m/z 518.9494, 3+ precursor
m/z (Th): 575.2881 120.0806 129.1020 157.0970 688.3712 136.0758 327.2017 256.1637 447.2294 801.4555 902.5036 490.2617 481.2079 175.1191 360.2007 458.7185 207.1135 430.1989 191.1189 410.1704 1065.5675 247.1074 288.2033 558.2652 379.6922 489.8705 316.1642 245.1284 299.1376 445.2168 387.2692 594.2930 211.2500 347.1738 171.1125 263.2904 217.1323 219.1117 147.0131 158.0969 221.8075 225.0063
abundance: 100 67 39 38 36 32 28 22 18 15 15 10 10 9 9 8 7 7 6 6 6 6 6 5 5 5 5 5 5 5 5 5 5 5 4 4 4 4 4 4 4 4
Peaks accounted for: {"175.1191": "y1 +R", "360.2007": "y3 +GQ", "447.2294": "y4 +S", "575.2881": "y6 +GA", "688.3712": "y7 +I", "801.4555": "y8 +L", "902.5036": "y9 +T", "1065.5675": "y10 +Y", "157.0970": "b1 +[Carbamyl]-L", "256.1637": "b2 +V", "327.2017": "b3 +A", "490.2617": "b4 +Y", "430.1989": "y4-NH3", "558.2652": "y6-NH3", "129.1020": "a1", "171.1125": "int VA", "136.0758": "immonium Y"}
Proposed sequence: [Carbamyl]-LVAYYTLIGASGQR
Confidence in the match: 90%
Other candidates: -
Mods: carbamylation on the N-terminus
Calculated monoisotopic mass: 1553.8202 Da
Error: +4.0 ppm
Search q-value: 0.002
Protein: Complement C3 (C3, P01024)
Residues: 531-544
Organism: Homo sapiens
Order not fixed by the main ion series: G9-A10, G12-Q13

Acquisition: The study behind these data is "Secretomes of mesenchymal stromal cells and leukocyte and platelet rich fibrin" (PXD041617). The biological source of the sample is Homo sapiens. Recorded for this sample: material: L-PRF conditioned medium; extract: conditioned medium, 3 kDa ultrafiltration. Digested with trypsin. Acquired on LTQ Orbitrap Elite with HCD.